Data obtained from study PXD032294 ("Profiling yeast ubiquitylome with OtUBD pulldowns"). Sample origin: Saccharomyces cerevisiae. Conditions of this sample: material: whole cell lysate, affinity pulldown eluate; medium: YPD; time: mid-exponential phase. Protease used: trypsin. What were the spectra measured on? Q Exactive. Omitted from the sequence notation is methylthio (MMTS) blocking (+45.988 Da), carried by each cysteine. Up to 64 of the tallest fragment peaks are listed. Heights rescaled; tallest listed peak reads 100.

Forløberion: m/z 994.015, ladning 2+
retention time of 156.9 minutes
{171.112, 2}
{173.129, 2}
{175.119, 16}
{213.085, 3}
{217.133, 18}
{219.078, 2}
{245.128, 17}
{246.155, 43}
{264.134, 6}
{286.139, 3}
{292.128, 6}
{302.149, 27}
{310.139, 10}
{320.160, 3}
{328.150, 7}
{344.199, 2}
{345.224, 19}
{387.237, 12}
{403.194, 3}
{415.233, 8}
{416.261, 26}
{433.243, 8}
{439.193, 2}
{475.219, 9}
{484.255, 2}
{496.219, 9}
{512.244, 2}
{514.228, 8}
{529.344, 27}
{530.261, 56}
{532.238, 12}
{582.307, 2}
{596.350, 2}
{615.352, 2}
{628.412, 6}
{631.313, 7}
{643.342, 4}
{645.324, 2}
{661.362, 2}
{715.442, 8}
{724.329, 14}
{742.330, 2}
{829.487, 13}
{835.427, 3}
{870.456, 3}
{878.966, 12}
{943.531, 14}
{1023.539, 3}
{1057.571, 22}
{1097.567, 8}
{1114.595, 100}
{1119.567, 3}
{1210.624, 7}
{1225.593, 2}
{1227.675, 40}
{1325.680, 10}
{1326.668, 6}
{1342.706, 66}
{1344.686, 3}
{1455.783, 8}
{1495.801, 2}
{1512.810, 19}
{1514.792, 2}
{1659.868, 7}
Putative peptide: [Acetyl]-STPFGLDLGNNNSVLAVAR
Posterior probability: 0.99
Alternative assignments: -
Intensity explained: 85%
Bonds covered: 17 of 18
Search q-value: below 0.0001
Identified fragments:
171.112 → internal-GL
175.119 → y1+
213.085 → b2-H2O+
217.133 → internal-PF-CO
245.128 → internal-PF
246.155 → y2+
286.139 → internal-GLD
302.149 → internal-PFG
310.139 → b3-H2O+
328.150 → b3+
345.224 → y3+
403.194 → internal-TPFG
415.233 → internal-PFGL
416.261 → y4+
475.219 → b4+
514.228 → b5-H2O+
529.344 → y5+
530.261 → internal-PFGLD
532.238 → b5+
628.412 → y6+
643.342 → internal-PFGLDL
645.324 → b6+
715.442 → y7+
829.487 → y8+
870.456 → y17-NH3++
878.966 → y17++
943.531 → y9+
1057.571 → y10+
1097.567 → y11-NH3+
1114.595 → y11+
1227.675 → y12+
1325.680 → y13-NH3+
1342.706 → y13+
1455.783 → y14+
1512.810 → y15+
1659.868 → y16+